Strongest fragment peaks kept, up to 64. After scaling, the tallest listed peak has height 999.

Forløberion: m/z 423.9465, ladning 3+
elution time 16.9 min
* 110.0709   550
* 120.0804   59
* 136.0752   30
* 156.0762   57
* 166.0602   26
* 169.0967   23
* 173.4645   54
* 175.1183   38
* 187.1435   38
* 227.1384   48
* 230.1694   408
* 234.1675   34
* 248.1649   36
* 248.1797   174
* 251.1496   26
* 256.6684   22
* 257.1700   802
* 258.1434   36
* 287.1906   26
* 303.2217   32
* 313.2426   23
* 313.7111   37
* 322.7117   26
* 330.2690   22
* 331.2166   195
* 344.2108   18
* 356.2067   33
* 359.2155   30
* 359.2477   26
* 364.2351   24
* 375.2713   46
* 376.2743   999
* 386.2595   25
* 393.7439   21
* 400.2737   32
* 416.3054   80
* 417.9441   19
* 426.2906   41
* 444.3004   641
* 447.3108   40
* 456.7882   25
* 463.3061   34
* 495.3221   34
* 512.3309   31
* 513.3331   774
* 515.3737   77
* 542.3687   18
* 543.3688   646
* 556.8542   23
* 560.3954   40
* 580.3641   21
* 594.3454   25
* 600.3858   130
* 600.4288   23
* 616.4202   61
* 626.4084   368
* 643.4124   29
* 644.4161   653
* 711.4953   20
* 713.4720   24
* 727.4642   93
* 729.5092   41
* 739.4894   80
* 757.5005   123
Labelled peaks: 110.07 [immonium H]; 230.17 [whole tag]; 251.15 [LH internal]; 257.17 [y2 2+]; 303.22 [a1]; 313.71 [y3 2+]; 331.22 [b1]; 359.25 [y1-NH3]; 364.24 [y4 2+]; 376.27 [y1]; 416.31 [a2]; 417.94 [parent-H2O 3+]; 426.29 [b2-H2O]; 444.30 [b2]; 495.32 [y2-H2O]; 513.33 [y2]; 515.37 [a3]; 543.37 [b3]; 616.42 [a4]; 644.42 [b4]; 727.46 [y4]; 729.51 [a5]; 739.49 [b5-H2O]; 757.50 [b5]
Rank 1: (+229.16)-TLVTLHK(+229.16)
Reliability: 99%
Mods: a TMT 6/10/11-plex tag on the N-terminus and a TMT 6/10/11-plex tag on K7
Formula: C53[13C]8H106N12[15N]2O14
Monoisotopic mass: 1268.8222 Da
Bond coverage: 6 of 6
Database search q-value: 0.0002
Species: Chaetomium thermophilum
Order taken from the database: none

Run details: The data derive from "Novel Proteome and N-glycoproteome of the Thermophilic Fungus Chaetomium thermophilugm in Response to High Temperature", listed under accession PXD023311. Species: Thermochaetoides thermophila. Conditions of this sample: strain: CGMCC 3.17990; material: mycelium; medium: CCM medium; time: 3 days growth; temperature: 30, 50 and 55 °C mixed in one TMT set; fraction: 9. enzyme=trypsin. Fragmentation: HCD; instrument: Q Exactive Plus.